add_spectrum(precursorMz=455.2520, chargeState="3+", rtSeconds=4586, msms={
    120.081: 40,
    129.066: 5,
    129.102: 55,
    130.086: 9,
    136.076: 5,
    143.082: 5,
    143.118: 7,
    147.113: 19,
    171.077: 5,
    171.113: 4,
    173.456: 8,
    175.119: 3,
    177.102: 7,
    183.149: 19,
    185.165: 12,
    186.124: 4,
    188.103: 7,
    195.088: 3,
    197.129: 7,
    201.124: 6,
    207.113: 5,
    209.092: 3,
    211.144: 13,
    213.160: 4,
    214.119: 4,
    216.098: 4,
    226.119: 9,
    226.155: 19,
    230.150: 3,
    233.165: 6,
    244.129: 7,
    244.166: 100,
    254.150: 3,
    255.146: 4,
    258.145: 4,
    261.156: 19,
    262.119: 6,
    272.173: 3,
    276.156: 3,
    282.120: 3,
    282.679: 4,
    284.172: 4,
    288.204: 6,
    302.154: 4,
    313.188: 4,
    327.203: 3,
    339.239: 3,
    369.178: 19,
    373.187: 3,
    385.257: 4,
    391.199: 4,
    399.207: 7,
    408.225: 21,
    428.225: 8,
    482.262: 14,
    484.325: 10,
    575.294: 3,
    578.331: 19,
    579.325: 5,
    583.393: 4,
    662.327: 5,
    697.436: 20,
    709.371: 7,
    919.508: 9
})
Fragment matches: 120.081 -> immonium F | 129.102 -> y1-H2O | 130.086 -> y1-NH3 | 147.113 -> y1 | 188.103 -> a2 | 214.119 -> b4-H2O++ | 216.098 -> b2 | 244.129 -> y2-NH3 | 261.156 -> y2 | 302.154 -> LMG internal | 327.203 -> TKP internal | 339.239 -> KPL internal | 391.199 -> y3-NH3 | 399.207 -> PLMG internal | 408.225 -> y3 | 578.331 -> y5 | 709.371 -> y6 | 919.508 -> y8
Interpretation: NTTKPLMGIFNK
Confidence: almost certain
Mods: none | Calculated mass: 1362.7330 Da | Intensity explained: 37% | Bonds covered: 7 of 11 | Protein: Large ribosomal subunit protein uL3 (rplC, Q8RIF5) | Residues: 58-69 | Organism: Fusobacterium nucleatum | Measured neutral mass: 1362.734 Da

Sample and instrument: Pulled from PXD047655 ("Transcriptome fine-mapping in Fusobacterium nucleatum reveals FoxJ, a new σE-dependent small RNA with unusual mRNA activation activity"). The specimen is from Fusobacterium nucleatum subsp. nucleatum ATCC 23726. Sample details: strain: ATCC 23726; material: cells; genome: NZ_CP028109.1. Protease: trypsin. Run on Orbitrap Fusion, fragmented with HCD.